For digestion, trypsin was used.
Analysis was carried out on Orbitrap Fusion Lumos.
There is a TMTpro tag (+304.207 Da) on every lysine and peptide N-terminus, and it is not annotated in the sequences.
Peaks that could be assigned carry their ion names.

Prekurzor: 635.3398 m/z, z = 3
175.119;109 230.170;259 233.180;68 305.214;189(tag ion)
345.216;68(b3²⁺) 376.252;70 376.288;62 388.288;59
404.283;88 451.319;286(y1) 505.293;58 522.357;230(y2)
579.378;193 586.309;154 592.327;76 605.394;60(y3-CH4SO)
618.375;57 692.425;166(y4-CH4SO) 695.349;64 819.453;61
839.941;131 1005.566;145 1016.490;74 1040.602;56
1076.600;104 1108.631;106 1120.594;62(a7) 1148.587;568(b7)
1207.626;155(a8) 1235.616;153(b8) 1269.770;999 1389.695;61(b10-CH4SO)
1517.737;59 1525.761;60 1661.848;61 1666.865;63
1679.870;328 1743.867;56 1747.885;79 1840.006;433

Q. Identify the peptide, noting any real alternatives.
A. LRDTENDSM[Oxidation]AK
P(correct): 99%

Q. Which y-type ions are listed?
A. y1 and y2.

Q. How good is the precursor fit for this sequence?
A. Referenced to the computed m/z of 635.3395, the error is +0.5 ppm.